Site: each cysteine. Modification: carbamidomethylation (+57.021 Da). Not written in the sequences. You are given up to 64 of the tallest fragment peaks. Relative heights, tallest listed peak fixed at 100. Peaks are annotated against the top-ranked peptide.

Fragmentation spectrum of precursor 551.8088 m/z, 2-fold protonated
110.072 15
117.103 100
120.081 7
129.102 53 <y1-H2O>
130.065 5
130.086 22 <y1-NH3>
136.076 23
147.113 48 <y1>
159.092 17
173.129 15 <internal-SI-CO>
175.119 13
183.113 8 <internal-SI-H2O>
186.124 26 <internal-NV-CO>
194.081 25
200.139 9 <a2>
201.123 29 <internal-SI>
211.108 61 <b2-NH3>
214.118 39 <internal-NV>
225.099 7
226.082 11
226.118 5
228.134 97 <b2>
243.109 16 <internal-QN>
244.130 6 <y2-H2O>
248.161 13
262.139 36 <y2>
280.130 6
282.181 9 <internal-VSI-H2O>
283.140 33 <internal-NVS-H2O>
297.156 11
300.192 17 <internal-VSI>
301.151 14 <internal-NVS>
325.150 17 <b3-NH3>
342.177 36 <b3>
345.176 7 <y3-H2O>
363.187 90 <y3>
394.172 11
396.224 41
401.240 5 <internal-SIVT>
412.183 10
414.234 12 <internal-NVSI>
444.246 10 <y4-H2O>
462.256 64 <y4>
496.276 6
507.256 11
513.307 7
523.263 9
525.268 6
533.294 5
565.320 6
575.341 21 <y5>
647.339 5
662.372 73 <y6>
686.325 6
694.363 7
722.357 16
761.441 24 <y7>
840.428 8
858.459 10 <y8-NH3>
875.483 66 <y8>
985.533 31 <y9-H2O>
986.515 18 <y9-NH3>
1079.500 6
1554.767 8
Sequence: VQNVSIVTDK
Probability correct: 0.99
Precursor mass error: +0.1 ppm
Bond coverage: 8 of 9
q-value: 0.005
Precursor neutral mass: 1101.603 Da

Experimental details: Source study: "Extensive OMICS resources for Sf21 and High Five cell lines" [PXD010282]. Species in the dataset: Spodoptera frugiperda and Trichoplusia ni. Sample details: strain: Sf21; material: cells; extract: tryptic peptides, high pH reversed-phase prefractionated; method: MaxQuant Andromeda peak list, HCD FTMS. Enzyme: trypsin. Charge deconvolution was applied to those fragments whose charge was readable.